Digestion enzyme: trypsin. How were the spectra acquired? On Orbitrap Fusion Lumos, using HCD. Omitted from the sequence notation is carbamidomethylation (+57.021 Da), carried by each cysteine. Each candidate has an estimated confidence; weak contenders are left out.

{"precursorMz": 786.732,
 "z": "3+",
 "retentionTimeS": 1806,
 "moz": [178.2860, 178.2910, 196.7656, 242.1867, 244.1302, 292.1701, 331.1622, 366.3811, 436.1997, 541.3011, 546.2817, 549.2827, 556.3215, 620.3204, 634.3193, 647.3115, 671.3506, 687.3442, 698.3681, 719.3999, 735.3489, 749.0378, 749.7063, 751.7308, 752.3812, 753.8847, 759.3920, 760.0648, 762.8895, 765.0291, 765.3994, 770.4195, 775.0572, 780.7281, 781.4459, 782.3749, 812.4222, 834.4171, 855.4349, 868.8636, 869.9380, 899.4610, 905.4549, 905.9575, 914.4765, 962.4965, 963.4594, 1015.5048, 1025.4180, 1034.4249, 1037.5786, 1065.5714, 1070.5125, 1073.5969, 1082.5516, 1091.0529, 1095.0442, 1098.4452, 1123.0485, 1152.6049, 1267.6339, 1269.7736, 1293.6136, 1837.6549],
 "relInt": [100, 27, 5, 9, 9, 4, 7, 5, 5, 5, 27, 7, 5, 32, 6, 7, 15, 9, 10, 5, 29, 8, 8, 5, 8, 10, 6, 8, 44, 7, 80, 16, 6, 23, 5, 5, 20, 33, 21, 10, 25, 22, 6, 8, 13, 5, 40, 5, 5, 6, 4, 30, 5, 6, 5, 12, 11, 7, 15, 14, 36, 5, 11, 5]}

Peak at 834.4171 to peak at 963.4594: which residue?
Here the gap is 129.0423, a match for glutamate (E) with its residue mass of 129.0426.

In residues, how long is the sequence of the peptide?
22 residues.

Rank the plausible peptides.
IGGTSDRPAPISDKEVDAIM(ox)NR - confident

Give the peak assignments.
765.3994	prec-CH4SO^3
762.8895	b15^2
963.4594	y8
1267.6339	b13
834.4171	y7
620.3204	y5
1065.5714	b11
735.3489	y6
546.2817	y9^2
869.9380	b17^2
780.7281	prec-H2O^3
899.4610	y8-CH4SO
855.4349	b9
812.4222	b16^2
770.4195	y7-CH4SO
671.3506	y6-CH4SO
1123.0485	y21^2
1152.6049	b12
914.4765	y16^2
1091.0529	y21-CH4SO^2
1293.6136	y11
753.8847	b15-H2O^2
698.3681	b14^2
687.3442	b7
244.1302	internal DK
752.3812	y13^2
749.0378	y21^3
905.9575	y16-NH3^2
647.3115	y11^2
331.1622	internal SDK
549.2827	y4
634.3193	b13^2
905.4549	b18^2
556.3215	y5-CH4SO
541.3011	internal PISDK
436.1997	y3
1015.5048	y18^2
1037.5786	a11